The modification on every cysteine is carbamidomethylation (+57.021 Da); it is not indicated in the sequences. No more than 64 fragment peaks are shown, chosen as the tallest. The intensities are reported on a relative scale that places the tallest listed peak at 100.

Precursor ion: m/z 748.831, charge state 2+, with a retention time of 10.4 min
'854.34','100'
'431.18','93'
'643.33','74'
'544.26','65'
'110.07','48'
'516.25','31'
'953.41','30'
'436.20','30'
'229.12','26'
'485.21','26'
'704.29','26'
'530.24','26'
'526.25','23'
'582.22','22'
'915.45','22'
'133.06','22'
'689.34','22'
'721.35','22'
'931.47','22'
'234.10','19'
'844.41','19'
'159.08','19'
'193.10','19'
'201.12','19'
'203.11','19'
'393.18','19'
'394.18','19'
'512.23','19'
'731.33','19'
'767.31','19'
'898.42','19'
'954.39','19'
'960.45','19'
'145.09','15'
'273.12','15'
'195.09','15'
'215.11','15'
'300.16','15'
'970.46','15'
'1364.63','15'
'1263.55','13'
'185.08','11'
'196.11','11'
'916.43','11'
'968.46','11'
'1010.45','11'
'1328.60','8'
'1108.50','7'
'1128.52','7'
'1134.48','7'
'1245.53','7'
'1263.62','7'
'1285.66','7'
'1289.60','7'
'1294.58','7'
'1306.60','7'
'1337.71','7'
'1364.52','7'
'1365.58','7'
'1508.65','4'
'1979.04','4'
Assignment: SDIDIVSNASCTTN
ID confidence: 80%
Close rivals: SDLDIVSNASCTTN - 20%
These differ only by I and L, which have the same mass.
Matched peaks for the first candidate: 582.22 y(5), 767.31 y(7), 854.34 y(8), 953.41 y(9), 1294.58 y(12), 431.18 b(4), 544.26 b(5), 643.33 b(6), 844.41 b(8), 915.45 b(9), 1263.55 b(12), 526.25 b(5)-18, 898.42 b(9)-17, 1245.53 b(12)-18, 159.08 AS internal, 229.12 DI internal, 273.12 SNA internal

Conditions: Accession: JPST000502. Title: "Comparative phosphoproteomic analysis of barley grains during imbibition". Sample details: organism: Hordeum vulgare; strain: Golden Promise; material: embryo; extract: phosphopeptide enrichment (HAMMOC, titania). Enzyme: trypsin. The instrument used was TripleTOF 5600.